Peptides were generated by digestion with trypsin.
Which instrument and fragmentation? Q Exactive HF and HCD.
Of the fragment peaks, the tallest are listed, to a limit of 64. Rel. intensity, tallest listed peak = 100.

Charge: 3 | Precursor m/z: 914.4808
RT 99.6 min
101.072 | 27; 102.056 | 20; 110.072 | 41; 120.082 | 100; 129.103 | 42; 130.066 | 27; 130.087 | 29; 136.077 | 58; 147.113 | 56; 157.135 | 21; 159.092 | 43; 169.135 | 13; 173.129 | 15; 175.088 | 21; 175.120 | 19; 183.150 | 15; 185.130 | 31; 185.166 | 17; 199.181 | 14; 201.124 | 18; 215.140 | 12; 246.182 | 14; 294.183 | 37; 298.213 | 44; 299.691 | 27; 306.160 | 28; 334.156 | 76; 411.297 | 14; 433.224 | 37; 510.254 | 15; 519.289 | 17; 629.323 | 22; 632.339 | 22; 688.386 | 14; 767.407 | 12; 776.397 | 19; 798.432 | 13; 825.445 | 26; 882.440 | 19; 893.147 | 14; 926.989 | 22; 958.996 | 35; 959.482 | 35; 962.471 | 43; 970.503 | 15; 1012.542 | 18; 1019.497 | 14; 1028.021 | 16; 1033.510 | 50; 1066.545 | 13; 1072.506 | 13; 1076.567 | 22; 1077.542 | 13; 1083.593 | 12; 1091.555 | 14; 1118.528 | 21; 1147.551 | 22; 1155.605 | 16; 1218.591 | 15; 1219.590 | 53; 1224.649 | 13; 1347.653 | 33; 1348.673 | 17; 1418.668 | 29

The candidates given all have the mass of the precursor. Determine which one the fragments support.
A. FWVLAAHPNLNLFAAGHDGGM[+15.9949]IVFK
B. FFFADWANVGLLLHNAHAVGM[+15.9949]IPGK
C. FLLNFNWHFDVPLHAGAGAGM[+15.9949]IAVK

A
Count the b and y ions that match: 15 for A, 1 for B and 3 for C.

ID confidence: 99%
Assigned peaks:
120.082 Imm-F
334.156 b2
147.113 y1
159.092 Imm-W
129.103 y1-H2O
110.072 Imm-H
294.183 y2
433.224 b3
958.996 y18(2+)
1347.653 y13-H2O
185.130 int. LA
130.087 y1-NH3
306.160 a2
825.445 b7
632.339 b11(2+)
1147.551 y11
926.989 y18-CH4SO(2+)
157.135 int. LA-CO
1118.528 b21(2+)
882.440 y8
510.254 y9(2+)
1218.591 y12
893.147 parent-CH4SO(3+)
688.386 b6
1019.497 y9
767.407 y7